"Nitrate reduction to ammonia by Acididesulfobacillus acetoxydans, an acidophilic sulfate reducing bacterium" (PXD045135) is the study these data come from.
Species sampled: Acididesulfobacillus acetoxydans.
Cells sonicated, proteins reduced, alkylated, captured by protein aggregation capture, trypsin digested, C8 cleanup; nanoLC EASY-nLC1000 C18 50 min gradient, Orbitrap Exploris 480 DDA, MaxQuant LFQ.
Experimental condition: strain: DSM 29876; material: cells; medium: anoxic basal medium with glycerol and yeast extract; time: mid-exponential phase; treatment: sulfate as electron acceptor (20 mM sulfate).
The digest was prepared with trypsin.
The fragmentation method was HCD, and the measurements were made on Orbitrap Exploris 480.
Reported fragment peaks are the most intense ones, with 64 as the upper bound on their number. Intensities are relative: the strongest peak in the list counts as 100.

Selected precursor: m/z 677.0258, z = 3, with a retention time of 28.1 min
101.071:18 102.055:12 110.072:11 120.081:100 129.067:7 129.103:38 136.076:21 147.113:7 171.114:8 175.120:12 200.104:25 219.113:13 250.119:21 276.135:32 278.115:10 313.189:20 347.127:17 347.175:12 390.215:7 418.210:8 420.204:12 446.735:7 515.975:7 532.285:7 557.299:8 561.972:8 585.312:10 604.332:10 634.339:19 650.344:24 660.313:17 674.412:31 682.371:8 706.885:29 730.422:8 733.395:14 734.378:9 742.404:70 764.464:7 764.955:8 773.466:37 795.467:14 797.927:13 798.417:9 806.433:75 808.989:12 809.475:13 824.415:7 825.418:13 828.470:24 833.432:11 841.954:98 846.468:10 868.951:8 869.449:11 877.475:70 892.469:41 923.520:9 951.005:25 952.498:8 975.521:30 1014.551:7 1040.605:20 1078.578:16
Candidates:
1. GAFAAQALWQKWRENPR	0.99
Formula: C93H137N29O23
Matched intensity: 58%
Cleavages seen: 9 of 16
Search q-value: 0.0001
Observed mass: 2028.056 Da
Explained peaks:
175.12	y1+ +R
557.30	y8++
650.34	y9++ +W
706.89	y10++ +L
742.40	y11++ +A
806.43	y12++ +Q
841.95	y13++ +A
877.48	y14++ +A
585.31	y14+++
951.01	y15++ +F
634.34	y15+++
129.07	b2+ +GA
276.14	b3+ +F
347.18	b4+ +A
418.21	b5+ +A
733.40	y11-H2O++
797.93	y12-NH3++
833.43	y13-NH3++
868.95	y14-NH3++
101.07	a2+
390.22	a5+
200.10	internal AQ
219.11	internal AF
313.19	internal QAL
102.06	immonium E
120.08	immonium F
869.45	y14-NH3++ isotope